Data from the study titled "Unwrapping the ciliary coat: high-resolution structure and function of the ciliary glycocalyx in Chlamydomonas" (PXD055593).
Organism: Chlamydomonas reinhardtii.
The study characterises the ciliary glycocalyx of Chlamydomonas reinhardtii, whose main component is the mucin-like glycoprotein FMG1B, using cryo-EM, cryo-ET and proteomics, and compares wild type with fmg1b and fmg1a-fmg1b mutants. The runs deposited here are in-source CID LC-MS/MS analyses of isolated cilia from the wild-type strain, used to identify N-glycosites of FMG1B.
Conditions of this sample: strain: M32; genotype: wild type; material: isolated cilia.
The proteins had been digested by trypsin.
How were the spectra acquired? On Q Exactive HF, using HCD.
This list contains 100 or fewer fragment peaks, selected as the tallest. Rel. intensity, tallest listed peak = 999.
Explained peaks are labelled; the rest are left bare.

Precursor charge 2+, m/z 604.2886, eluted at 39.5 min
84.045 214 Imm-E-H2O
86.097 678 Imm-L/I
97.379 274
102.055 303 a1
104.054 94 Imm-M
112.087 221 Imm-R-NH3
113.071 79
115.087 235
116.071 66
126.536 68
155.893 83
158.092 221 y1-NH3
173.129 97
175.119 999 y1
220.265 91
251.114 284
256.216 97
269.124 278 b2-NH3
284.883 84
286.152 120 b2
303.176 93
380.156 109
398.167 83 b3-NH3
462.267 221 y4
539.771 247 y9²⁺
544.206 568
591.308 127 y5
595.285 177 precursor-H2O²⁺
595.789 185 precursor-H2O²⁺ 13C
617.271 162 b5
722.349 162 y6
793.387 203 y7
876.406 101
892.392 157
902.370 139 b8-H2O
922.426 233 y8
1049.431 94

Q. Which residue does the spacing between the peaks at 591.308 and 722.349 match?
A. Gap of 131.041 observed, consistent with residue mass 131.040 for methionine (M).

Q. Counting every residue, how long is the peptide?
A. Length: 10 residues.

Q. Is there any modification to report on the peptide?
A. The answer is no.

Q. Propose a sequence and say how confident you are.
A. EREAMESSIR, probability 0.99

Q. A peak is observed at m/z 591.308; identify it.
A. Peak m/z 591.308 -> y5: the last 5 residues (ESSIR), charge 1+.

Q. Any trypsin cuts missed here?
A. 1 missed, following R2.

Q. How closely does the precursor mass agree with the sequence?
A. With a calculated m/z of 604.2904, the error comes to -3.0 ppm.

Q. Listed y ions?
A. y1, y4, y5, y6, y7, y8 and y9.